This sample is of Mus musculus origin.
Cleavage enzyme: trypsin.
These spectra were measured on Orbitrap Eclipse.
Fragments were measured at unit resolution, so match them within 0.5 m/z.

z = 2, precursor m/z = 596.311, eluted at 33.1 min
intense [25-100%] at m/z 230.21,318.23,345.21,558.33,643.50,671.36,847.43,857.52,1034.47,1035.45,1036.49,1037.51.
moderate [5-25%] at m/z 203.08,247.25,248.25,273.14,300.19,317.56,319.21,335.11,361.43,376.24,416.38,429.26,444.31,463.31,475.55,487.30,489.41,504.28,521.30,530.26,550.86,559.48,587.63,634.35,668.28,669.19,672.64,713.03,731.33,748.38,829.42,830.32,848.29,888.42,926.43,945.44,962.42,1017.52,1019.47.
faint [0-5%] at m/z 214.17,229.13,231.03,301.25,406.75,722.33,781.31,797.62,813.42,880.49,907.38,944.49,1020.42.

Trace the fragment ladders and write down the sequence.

The precursor at m/z 596.311 with charge 2+ has a neutral mass of 1190.607 Da.

y ions read from the C-terminal end; the starting point is water plus a proton (19.018):
y2 335.11: +316.09 = perhaps C(+57.02) + R (order unknown)
y3 521.30: +186.19 = W
y4 634.35: +113.05 = L/I
y5 748.38: +114.03 = N
y6 847.43: +99.05 = V
How far from the last y ion to MH+? 344.18 = D with the terminal +229.16

b series, read from the N-terminus, beginning at a proton (1.007):
b1 345.21: +344.20 = D with the terminal +229.16
b2 444.31: +99.10 = V
b3 558.33: +114.02 = N
b4 671.36: +113.03 = L/I
b5 857.52: +186.16 = W
b6 1017.52: +160.00 = C(+57.02)
MH+ minus water minus the last b ion: 156.08 = R

matched_peptide = (+229.16)-DVNLWC(+57.02)R; calculated_mass = 1190.607 Da. The mass differences alone cannot distinguish L from I.

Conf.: secure, 99%
Peak identities: 335.11: y(2), 345.21: b(1), 416.38: a(2), 444.31: b(2), 504.28: y(3)-NH3, 521.30: y(3), 530.26: a(3), 558.33: b(3), 559.48: b(3) M+1, 587.63: prec-H2O 2+, 634.35: y(4), 671.36: b(4), 731.33: y(5)-NH3, 748.38: y(5), 829.42: y(6)-H2O or a(5), 847.43: y(6), 848.29: y(6) M+1, 857.52: b(5), 1017.52: b(6)